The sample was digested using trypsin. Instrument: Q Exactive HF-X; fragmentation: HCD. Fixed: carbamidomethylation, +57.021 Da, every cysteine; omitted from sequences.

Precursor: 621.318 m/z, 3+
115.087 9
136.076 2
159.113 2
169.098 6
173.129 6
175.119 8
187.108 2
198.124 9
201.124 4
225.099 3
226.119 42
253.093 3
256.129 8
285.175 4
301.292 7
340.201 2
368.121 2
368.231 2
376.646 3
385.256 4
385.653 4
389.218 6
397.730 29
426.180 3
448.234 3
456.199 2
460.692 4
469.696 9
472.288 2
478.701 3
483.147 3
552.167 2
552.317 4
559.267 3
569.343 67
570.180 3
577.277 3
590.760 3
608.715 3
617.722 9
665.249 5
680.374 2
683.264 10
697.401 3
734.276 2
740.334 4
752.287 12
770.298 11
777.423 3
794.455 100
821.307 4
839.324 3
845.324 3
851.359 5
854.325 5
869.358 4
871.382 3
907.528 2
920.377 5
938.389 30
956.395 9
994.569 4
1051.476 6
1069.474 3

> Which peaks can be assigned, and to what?
175.119 (y1) | 385.256 (y3) | 472.288 (y4) | 569.343 (y5) | 285.175 (y5^2) | 697.401 (y6) | 794.455 (y7) | 397.730 (y7^2) | 994.569 (y9) | 253.093 (b2) | 368.121 (b3) | 368.231 (y3-17) | 552.317 (y5-17) | 680.374 (y6-17) | 340.201 (y6-18^2) | 777.423 (y7-17) | 389.218 (y7-17^2) | 552.167 (b5-17) | 665.249 (b6-17) | 752.287 (b7-17) | 376.646 (b7-17^2) | 851.359 (b8-17) | 426.180 (b8-17^2) | 938.389 (b9-17) | 469.696 (b9-17^2) | 1051.476 (b10-17) | 225.099 (a2) | 159.113 (internal SV-28) | 169.098 (internal SV-18) | 173.129 (internal SL-28) | 187.108 (internal SV) | 198.124 (internal PQ-28) | 201.124 (internal SL) | 226.119 (internal PQ)

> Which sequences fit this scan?
DHDNSLSVSIPQPSPLR
Assignment confidence: good, 90%

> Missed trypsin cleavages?
No missed sites.

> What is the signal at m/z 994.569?
The ion y9 accounts for m/z 994.569: the last 9 residues (SIPQPSPLR), charge 1+.

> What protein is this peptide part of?
Aggrecan core protein (ACAN, P16112), residues 24 to 40.

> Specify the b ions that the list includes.
b2 and b3.